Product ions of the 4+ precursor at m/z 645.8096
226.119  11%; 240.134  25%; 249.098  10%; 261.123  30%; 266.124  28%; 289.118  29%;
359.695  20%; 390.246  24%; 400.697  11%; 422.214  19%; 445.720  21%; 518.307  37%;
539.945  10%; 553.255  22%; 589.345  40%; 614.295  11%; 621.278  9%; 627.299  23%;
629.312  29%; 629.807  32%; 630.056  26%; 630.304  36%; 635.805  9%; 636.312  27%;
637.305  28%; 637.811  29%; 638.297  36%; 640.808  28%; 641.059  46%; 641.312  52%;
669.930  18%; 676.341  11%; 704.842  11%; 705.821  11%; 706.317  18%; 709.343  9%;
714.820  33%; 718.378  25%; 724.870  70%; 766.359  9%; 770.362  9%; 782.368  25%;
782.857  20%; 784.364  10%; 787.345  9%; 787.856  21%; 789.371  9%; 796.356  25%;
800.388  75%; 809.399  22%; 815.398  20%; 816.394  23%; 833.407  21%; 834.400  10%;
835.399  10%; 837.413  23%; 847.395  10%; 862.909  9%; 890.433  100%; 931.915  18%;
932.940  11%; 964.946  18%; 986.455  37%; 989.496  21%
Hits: {"HQGVMVGM(ox)GQK(cam)DSYVGDEAQSKR": 0.30, "HQGVMVGM(ox)GQKD(cam)SYVGDEAQSKR": 0.10, "something else": 0.60}
Localization is not certain.
Measured neutral mass: 2579.209 Da
Peak labels for the first candidate: y6(3+) (240.13); b2-NH3 (249.10); b2 (266.12); y6(2+) (359.70); y3 (390.25); b4 (422.21); y8(2+) (445.72); y4 (518.31); b5 (553.26); y5 (589.35); precursor-CH4SO(4+) (629.81); precursor-CH4SO(4+) isotope (630.06); precursor-CH4SO(4+) 2nd isotope (630.30); precursor-H2O(4+) (641.31); b13-H2O(2+) (705.82); b13-NH3(2+) (706.32); b7 (709.34); b13(2+) (714.82); y6 (718.38); y13(2+) (770.36); b14-H2O(2+) (787.35); b14-NH3(2+) (787.86); b14(2+) (796.36); y7-H2O (815.40); y7-NH3 (816.39); y7 (833.41); y14(2+) (834.40); y15(2+) (862.91); y8 (890.43); b17(2+) (931.92); y17-CH4SO(2+) (932.94); y17(2+) (964.95); y9 (989.50)

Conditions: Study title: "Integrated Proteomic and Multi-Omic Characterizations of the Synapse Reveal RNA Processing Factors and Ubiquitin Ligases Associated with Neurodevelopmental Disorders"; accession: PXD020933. The study covers Homo sapiens and Mus musculus. Recorded for this sample: strain: hiPSC-derived induced neurons; material: induced neurons; time: 3 weeks; extract: postsynaptic density fraction. Proteins were proteolysed with trypsin. Recorded with HCD fragmentation (instrument: Q Exactive).